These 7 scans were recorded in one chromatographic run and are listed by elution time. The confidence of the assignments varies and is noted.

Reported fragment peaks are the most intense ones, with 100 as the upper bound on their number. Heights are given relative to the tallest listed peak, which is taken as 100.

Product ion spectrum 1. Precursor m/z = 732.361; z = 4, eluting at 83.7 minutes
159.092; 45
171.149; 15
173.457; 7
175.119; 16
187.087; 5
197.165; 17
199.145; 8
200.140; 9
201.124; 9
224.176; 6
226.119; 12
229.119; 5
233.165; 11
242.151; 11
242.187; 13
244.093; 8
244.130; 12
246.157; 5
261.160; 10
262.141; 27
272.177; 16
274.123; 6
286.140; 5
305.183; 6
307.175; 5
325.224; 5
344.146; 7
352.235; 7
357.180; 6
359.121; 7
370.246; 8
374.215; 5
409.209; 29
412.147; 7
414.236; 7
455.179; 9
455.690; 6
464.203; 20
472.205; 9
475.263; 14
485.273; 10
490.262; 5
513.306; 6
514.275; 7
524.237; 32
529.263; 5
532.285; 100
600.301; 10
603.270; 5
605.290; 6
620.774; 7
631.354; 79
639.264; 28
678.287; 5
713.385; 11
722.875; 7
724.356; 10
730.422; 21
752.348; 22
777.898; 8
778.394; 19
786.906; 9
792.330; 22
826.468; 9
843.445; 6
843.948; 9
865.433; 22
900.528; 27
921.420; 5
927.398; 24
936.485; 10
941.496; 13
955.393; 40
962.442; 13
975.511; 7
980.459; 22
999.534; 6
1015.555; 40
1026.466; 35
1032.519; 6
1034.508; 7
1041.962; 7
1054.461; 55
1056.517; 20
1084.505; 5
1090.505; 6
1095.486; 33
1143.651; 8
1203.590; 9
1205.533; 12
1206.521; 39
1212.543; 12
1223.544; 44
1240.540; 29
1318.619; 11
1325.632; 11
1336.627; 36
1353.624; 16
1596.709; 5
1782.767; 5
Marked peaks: 175.119 y1, 246.157 y2, 374.215 y3, 475.263 y4, 532.285 y5, 631.354 y6, 730.422 y7, 900.528 y9, 1015.555 y10, 1143.651 y11, 722.875 y14²⁺, 786.906 y15²⁺, 843.445 y16²⁺, 936.485 y17²⁺, 678.287 b5, 792.330 b6, 955.393 b7, 1054.461 b8, 1240.540 b9, 620.774 b9²⁺, 1353.624 b10, 1596.709 b12, 1782.767 b14, 1041.962 b17²⁺, 514.275 y5-H2O, 307.175 y6-H2O²⁺, 777.898 y15-H2O²⁺, 778.394 y15-NH3²⁺, 274.123 b2-H2O, 927.398 a7, 1026.466 a8, 1212.543 a9, 1325.632 a10, 171.149 internal VV-CO, 199.145 internal VV, 242.151 internal IQ, 244.093 internal QD, 244.130 internal DK, 286.140 internal N(deam)GL, 357.180 internal IQD, 414.236 internal KN(deam)GL, 159.092 imm. W, 843.948 y16²⁺ 13C
Candidates:
- YQDRDNYVWIQDADKN(deam)GLVVGTQAR picked at isotope +1: 0.90
Theoretical neutral mass: 2924.4053 Da
Intensity explained: 52%

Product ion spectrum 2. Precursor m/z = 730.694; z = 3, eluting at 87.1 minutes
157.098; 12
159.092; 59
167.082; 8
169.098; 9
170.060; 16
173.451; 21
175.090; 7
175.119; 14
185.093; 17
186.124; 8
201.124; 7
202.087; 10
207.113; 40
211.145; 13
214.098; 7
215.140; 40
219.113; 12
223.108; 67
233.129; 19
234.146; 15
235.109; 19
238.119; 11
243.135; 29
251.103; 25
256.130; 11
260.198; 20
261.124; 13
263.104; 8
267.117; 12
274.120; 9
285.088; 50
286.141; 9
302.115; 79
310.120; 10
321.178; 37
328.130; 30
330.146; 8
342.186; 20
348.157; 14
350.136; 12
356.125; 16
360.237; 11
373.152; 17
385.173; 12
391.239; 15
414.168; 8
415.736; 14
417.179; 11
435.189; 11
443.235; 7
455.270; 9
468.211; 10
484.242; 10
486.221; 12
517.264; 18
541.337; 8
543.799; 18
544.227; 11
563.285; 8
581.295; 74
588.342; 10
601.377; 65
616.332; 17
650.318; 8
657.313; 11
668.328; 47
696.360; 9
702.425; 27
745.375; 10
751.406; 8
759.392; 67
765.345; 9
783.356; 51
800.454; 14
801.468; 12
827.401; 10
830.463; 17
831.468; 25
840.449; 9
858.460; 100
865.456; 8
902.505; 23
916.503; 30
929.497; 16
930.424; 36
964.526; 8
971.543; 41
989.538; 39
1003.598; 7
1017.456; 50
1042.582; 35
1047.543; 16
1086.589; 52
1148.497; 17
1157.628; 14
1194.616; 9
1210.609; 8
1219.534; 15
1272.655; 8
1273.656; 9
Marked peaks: 234.146 y2, 321.178 y3, 484.242 y4, 581.295 y5, 668.328 y6, 783.356 y7, 930.424 y8, 1017.456 y9, 1148.497 y10, 1219.534 y11, 243.135 b2, 759.392 b7, 858.460 b8, 971.543 b9, 1042.582 b10, 563.285 y5-H2O, 650.318 y6-H2O, 765.345 y7-H2O, 840.449 b8-H2O, 215.140 a2, 830.463 a8, 330.146 internal SPY-H2O, 348.157 internal SPY, 350.136 internal SFD, 435.189 internal SPYS
Candidates:
- IESTAK(me)DVIAMSFDSPYSSK: 0.75
- IESTAKD(me)VIAMSFDSPYSSK: 0.10

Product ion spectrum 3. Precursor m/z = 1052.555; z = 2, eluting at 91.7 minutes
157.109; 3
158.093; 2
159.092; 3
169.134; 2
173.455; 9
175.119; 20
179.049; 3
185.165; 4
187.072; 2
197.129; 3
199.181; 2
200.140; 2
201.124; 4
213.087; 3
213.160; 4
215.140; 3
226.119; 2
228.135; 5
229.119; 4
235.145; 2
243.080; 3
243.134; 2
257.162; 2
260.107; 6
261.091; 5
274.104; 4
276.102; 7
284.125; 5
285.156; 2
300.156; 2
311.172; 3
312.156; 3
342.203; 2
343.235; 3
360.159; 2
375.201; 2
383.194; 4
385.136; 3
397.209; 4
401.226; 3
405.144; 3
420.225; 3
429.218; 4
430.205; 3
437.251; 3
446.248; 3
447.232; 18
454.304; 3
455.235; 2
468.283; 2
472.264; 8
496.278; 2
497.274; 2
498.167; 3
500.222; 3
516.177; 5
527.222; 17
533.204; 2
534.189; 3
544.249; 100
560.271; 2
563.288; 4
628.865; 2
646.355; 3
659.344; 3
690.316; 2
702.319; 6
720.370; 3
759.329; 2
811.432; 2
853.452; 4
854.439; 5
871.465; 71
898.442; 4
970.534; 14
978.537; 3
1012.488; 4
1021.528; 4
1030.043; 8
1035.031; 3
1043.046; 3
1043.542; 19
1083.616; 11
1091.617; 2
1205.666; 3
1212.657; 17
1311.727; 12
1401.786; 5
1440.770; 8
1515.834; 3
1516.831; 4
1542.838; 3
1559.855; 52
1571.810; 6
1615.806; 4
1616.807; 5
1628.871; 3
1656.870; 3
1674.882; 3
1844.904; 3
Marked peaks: 175.119 y1, 437.251 y3, 978.537 y8, 1091.617 y9, 1205.666 y10, 1401.786 y12, 1559.855 y14, 1674.882 y15, 429.218 b4, 544.249 b5, 702.319 b7, 898.442 b9, 1012.488 b10, 563.288 b11²⁺, 720.370 b14²⁺, 157.109 y1-H2O, 158.093 y1-NH3, 257.162 y2-NH3, 420.225 y3-NH3, 1542.838 y14-NH3, 1656.870 y15-H2O, 527.222 b5-NH3, 401.226 a4, 1043.046 parent-H2O²⁺, 1043.542 parent-NH3²⁺, 169.134 internal PV-CO, 197.129 internal PV, 200.140 internal NL-CO, 201.124 internal LS, 228.135 internal NL, 274.104 internal TN(deam)G, 311.172 internal PVN
Candidates:
- RGNTN(deam)GTPVNLSNLNIYVR picked at isotope +1: 0.90
Theoretical neutral mass: 2102.0869 Da
Intensity explained: 45%

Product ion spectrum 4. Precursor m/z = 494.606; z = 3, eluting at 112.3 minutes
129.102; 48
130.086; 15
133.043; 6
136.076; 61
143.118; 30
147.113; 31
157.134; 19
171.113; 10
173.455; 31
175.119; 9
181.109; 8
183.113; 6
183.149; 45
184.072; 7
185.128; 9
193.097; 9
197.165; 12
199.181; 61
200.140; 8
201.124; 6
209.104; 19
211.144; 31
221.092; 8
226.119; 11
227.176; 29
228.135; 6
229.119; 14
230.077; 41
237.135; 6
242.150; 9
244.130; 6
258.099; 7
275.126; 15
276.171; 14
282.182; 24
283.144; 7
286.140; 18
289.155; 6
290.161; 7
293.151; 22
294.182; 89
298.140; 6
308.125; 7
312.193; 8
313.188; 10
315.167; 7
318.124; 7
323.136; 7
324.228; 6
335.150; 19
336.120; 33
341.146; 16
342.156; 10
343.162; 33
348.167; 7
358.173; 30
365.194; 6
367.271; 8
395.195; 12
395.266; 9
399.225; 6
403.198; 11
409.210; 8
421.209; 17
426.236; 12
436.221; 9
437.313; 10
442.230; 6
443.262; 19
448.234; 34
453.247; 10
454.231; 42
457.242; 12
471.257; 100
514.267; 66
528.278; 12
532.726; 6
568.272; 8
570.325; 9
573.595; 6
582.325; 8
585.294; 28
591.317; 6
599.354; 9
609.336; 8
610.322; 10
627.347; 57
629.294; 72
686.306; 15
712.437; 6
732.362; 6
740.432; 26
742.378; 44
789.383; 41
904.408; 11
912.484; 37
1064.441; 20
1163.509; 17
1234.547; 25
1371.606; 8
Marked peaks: 147.113 y1, 294.182 y2, 457.242 y3, 514.267 y4, 629.294 y5, 742.378 y6, 912.484 y8, 244.130 b2, 358.173 b3, 471.257 b4, 570.325 b5, 627.347 b6, 740.432 b7, 129.102 y1-H2O, 130.086 y1-NH3, 276.171 y2-H2O, 448.234 y8-NH3²⁺, 226.119 b2-H2O, 341.146 b3-NH3, 453.247 b4-H2O, 454.231 b4-NH3, 609.336 b6-H2O, 610.322 b6-NH3, 443.262 a4, 599.354 a6, 712.437 a7, 143.118 internal GL-CO, 171.113 internal GL, 193.097 internal GY-CO, 199.181 internal LL-CO, 200.140 internal NL-CO, 201.124 internal LD-CO, 221.092 internal GY, 227.176 internal LL, 228.135 internal NL, 229.119 internal LD, 230.077 internal N(deam)N, 286.140 internal LDG, 336.120 internal DGY, 343.162 internal N(deam)NL, 399.225 internal GLLD, 442.230 internal N(deam)NLV, 136.076 imm. Y
Candidates:
- KN(deam)NLVGLLDGYFK: 0.85
- KNN(deam)LVGLLDGYFK: 0.10
Theoretical neutral mass: 1480.7926 Da
Intensity explained: 63%

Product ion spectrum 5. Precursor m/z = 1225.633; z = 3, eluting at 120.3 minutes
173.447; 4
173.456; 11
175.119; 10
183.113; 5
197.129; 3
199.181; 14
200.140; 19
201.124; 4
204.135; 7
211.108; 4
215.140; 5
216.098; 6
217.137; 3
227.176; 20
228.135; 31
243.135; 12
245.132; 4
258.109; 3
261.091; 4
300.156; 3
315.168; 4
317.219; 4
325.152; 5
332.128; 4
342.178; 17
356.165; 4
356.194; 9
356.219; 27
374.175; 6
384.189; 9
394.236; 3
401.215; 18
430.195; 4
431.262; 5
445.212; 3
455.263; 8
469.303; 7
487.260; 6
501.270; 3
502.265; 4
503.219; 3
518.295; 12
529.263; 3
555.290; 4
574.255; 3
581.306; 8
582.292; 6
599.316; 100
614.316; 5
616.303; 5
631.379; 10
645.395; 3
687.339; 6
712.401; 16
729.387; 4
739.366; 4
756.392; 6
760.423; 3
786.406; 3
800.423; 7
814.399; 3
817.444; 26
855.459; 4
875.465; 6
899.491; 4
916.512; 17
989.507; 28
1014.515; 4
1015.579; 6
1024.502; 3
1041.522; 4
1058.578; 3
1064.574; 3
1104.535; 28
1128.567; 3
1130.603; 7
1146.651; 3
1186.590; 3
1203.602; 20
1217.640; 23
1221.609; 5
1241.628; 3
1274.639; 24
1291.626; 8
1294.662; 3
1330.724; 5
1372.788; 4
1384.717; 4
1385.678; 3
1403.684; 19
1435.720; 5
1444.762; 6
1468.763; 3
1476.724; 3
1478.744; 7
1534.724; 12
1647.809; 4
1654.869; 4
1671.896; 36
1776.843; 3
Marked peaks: 175.119 y1, 401.215 y3, 502.265 y4, 599.316 y5, 712.401 y6, 875.465 y7, 989.507 y8, 1104.535 y9, 1203.602 y10, 1274.639 y11, 1403.684 y12, 1534.724 y13, 1647.809 y14, 1776.843 y15, 216.098 b3, 384.189 y3-NH3, 581.306 y5-H2O, 582.292 y5-NH3, 1385.678 y12-H2O, 300.156 internal EAV, 332.128 internal MEA, 356.165 internal ELM-H2O, 356.194 internal GALN, 356.219 internal ILE, 374.175 internal ELM, 445.212 internal LMEA, 469.303 internal ILEL, 487.260 internal LELM, 503.219 internal ELME
Candidates:
- GSALGALNGEEKWVEKILELMEAVDNYIPTPER picked at isotope +3: 0.70
- GSALGALN(deam)GEEKWVEKILELMEAVDNYIPTPER picked at isotope +2: 0.30

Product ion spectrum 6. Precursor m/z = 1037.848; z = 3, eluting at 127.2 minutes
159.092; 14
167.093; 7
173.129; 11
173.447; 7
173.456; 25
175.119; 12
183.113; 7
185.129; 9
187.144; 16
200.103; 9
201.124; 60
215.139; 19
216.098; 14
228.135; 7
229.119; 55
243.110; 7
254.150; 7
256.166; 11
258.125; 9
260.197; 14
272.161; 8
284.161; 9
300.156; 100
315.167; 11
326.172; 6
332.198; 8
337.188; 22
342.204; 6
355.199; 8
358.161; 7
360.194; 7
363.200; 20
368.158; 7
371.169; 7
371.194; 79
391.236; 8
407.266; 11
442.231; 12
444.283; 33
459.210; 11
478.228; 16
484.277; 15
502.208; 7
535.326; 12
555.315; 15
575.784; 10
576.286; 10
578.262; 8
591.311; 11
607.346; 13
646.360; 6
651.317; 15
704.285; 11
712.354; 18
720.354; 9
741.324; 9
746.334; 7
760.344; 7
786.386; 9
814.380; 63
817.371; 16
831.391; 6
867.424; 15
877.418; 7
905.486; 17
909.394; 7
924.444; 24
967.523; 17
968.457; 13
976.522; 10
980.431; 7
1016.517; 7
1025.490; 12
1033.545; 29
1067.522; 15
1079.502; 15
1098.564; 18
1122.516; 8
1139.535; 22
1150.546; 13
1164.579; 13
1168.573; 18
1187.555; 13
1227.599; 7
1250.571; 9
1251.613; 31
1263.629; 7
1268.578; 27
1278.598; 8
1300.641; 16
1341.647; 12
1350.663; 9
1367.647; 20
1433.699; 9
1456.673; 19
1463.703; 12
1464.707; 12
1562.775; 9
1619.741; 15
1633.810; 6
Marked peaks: 260.197 y2, 407.266 y3, 535.326 y4, 332.198 y5²⁺, 905.486 y7, 976.522 y8, 1033.545 y9, 1164.579 y10, 1251.613 y11, 229.119 b2, 300.156 b3, 371.194 b4, 484.277 b5, 555.315 b6, 1187.555 b11, 1300.641 b12, 1463.703 b13, 1562.775 b14, 1633.810 b15, 646.360 y5-NH3, 1016.517 y9-NH3, 1433.699 y26-NH3²⁺, 201.124 a2, 272.161 a3, 243.110 internal GAN, 256.166 internal LAA, 315.167 internal QVS, 371.169 internal NQQ, 502.208 internal SYGH(cam), 1464.707 b13 13C
Candidates:
- DLAAIAMSYGH(cam)IYVAQVSMGANQQQFIK: 0.70

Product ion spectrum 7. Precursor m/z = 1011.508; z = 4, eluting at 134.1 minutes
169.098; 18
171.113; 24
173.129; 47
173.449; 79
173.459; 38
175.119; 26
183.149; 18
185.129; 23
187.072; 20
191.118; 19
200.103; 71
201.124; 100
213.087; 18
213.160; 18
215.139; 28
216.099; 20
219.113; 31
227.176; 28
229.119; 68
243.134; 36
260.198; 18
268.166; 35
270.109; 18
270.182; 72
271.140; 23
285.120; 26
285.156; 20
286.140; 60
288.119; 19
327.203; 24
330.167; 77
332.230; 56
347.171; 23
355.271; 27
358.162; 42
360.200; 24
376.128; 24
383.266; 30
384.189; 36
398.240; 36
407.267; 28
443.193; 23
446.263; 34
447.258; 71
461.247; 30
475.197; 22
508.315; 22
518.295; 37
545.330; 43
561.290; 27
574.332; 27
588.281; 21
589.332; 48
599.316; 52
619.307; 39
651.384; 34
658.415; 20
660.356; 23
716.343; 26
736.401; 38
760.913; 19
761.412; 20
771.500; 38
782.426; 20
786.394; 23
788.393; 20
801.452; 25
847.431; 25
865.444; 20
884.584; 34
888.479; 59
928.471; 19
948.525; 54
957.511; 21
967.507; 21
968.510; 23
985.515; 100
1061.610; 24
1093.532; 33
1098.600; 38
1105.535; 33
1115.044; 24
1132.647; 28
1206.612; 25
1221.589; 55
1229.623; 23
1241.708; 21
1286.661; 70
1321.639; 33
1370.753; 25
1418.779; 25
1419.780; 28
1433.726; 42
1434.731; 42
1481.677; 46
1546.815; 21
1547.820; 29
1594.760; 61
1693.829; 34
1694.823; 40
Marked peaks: 619.307 y7, 888.479 y10, 865.444 y27³⁺, 229.119 b2, 358.162 b3, 1221.589 b22²⁺, 716.343 b12-H2O²⁺, 1105.535 b20-H2O²⁺, 201.124 a2, 330.167 a3
Candidates:
- DLEIQYVKDDETVHAVN(deam)GISVDIAEGETLGLVGETGAGK: 0.55

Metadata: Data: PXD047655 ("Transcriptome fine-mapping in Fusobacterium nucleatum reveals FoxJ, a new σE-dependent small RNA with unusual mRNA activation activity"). Organism(s): Fusobacterium nucleatum subsp. nucleatum ATCC 23726. Proteolysis: trypsin. The instrument in this experiment was Orbitrap Fusion; ions were fragmented by HCD.